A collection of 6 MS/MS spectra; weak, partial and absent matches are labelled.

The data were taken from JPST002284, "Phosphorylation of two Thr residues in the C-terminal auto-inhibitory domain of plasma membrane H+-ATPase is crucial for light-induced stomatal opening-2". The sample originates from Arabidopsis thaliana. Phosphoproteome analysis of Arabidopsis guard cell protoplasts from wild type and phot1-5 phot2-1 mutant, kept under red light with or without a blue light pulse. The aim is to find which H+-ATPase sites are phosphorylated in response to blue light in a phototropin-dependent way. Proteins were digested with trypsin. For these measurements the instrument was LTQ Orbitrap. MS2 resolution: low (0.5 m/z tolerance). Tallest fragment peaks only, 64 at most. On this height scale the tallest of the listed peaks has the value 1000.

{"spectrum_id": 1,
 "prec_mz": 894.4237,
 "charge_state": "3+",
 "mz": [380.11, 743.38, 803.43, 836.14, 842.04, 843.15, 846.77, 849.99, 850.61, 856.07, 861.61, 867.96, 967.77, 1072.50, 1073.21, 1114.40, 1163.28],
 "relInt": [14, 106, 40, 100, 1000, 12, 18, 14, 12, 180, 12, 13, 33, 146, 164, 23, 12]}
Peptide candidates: {"SAPTT[+79.9663]PINQNAAAAFAAVSEEERQK": "tentative", "S[+79.9663]APTTPINQNAAAAFAAVSEEERQK": "doubtful"}
Observed mass: 2680.249 Da
Labelled peaks, taking the likeliest candidate:
mz,ion
967.77,y18^2
1072.50,y20^2
842.04,y23^3
1114.40,y21-H3PO4^2
743.38,y21-H3PO4^3
836.14,y23-H2O^3 or y23-NH3^3

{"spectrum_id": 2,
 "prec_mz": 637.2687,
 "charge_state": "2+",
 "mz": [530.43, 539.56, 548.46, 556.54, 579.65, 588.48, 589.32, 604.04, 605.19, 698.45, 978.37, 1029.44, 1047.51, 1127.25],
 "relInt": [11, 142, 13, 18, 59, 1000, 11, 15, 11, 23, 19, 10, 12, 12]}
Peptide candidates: {"KS[+79.9663]S[+79.9663]LSFM[+15.9949]GIK": "leaning", "KS[+79.9663]SLS[+79.9663]FM[+15.9949]GIK": "doubtful"}
Observed mass: 1272.523 Da
Labelled peaks, taking the likeliest candidate:
mz,ion
698.45,y6
1047.51,y9-H3PO4
1029.44,b9-H3PO4
588.48,p-H3PO4^2

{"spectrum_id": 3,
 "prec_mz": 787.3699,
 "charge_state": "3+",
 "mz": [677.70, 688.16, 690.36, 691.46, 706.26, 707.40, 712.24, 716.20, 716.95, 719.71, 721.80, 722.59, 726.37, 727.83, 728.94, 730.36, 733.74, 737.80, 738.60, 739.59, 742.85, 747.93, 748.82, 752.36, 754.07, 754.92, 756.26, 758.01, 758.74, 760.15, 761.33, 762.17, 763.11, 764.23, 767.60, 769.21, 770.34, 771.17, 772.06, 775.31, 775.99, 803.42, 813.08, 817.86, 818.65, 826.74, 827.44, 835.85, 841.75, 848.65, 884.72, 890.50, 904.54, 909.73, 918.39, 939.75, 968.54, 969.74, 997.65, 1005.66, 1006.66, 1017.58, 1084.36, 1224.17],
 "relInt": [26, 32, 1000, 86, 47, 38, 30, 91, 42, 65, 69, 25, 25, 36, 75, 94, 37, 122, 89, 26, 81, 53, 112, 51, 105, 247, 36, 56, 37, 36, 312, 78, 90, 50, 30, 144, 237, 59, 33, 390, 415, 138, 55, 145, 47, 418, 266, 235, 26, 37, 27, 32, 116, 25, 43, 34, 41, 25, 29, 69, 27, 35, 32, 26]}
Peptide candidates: {"YYVVYDKSGS[+79.9663]LTTIPESTEK": "tentative", "YYVVYDKS[+79.9663]GSLTTIPESTEK": "doubtful"}
Observed mass: 2359.088 Da
Labelled peaks, taking the likeliest candidate:
mz,ion
690.36,y6
904.54,y8
1005.66,y9
730.36,b13-H3PO4^2 or y14-H3PO4^2
770.34,b13-H2O^2 or y14-H2O^2
803.42,y7 or b6
835.85,b14^2 or b15-H3PO4^2
754.92,p-H3PO4^3
691.46,y6 iso1
1006.66,y9 iso1

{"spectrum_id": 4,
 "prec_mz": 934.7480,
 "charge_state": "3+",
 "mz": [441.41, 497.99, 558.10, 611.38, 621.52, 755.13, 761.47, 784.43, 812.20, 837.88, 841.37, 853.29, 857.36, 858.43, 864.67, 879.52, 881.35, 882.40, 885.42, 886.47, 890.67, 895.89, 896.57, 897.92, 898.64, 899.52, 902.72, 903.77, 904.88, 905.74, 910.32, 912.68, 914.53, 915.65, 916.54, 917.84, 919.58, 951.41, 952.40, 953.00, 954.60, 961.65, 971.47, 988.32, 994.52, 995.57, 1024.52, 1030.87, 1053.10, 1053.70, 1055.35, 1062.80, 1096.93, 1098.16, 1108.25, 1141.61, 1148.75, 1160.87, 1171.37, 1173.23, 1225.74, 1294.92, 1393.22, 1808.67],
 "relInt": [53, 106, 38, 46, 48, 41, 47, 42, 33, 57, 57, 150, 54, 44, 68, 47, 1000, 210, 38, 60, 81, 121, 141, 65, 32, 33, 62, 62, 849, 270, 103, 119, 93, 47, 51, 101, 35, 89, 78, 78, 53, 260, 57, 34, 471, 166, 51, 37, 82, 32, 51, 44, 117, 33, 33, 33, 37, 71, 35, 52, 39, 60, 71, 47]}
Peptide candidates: {"AT[+79.9663]TEQSGPVGGDNVDSNVLPYC[+57.0215]SINK": "tentative", "ATT[+79.9663]EQSGPVGGDNVDSNVLPYC[+57.0215]SINK": "tentative", "ATTEQS[+79.9663]GPVGGDNVDSNVLPYC[+57.0215]SINK": "doubtful"}
Observed mass: 2801.222 Da
Labelled peaks, taking the likeliest candidate:
mz,ion
784.43,y6
881.35,y7
441.41,y7^2
994.52,y8
497.99,y8^2
812.20,y14^2
897.92,y16^2
1024.52,y19^2
1053.10,y20^2
1096.93,y21^2
1160.87,y22^2
611.38,b5
951.41,b9
1808.67,b18
904.88,b18^2
961.65,b19^2
1171.37,b22^2
853.29,b9-H3PO4
910.32,b10-H3PO4
895.89,b18-H2O^2
912.68,b19-H3PO4^2
917.84,y17-H2O^2 or y17-NH3^2
882.40,y7 iso1
995.57,y8 iso1

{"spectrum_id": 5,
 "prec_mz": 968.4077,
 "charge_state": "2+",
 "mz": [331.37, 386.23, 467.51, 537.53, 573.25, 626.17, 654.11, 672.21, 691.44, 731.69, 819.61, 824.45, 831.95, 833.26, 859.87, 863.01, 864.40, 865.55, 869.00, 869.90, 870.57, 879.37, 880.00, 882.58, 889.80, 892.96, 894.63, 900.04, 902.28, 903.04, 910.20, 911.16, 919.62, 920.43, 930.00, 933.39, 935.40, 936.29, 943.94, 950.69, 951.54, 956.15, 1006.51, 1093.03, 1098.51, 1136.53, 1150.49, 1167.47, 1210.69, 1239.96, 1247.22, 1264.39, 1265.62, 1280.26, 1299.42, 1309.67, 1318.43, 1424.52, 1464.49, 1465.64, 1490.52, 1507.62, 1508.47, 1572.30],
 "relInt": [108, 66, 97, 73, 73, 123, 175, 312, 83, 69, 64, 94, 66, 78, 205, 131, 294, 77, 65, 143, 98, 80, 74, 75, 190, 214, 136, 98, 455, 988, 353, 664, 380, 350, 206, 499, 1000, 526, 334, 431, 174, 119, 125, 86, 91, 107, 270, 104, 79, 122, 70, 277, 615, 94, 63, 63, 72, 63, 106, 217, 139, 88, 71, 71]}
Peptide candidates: {"TVAAETVNGSS[+79.9663]NVNT[+79.9663]PSK": "tentative", "TVAAETVNGSS[+79.9663]NVNTPS[+79.9663]K": "doubtful", "TVAAETVNGS[+79.9663]SNVNT[+79.9663]PSK": "doubtful"}
Observed mass: 1934.801 Da
Labelled peaks, taking the likeliest candidate:
mz,ion
626.17,y5
1006.51,y8
1150.49,y10
1264.39,y11
1464.49,y13
573.25,b6
672.21,b7
1424.52,b14
1247.22,y11-NH3
1265.62,y12-H3PO4
819.61,y16-H3PO4^2
654.11,b7-H2O
1507.62,b15-H3PO4
919.62,p-H3PO4^2
1508.47,b15-H3PO4 iso1

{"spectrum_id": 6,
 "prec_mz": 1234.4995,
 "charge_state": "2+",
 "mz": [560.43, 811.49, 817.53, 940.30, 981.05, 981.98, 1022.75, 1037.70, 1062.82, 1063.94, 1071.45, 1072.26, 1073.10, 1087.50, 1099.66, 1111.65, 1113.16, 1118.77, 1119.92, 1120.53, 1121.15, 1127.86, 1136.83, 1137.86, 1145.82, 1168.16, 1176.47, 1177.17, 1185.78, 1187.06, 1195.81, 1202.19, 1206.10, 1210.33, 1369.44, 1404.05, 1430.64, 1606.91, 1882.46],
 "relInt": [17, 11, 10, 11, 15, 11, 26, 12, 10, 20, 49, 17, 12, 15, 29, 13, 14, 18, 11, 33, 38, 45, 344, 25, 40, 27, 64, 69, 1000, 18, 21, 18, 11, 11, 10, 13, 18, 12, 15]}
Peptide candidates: {"IDYQQYEFS[+79.9663]DS[+79.9663]DKEATGLAK": "fairly confident"}
Formula: C101H152N24O44P2
Calculated monoisotopic mass: 2466.9869 Da
Error: -1.0 ppm
Explained intensity: 54%
Observed mass: 2466.984 Da
Labelled peaks:
mz,ion
560.43,y6
817.53,y8
1099.66,y10
1120.53,y18^2
1430.64,y13-H3PO4
1071.45,y18-H3PO4^2
1185.78,p-H3PO4^2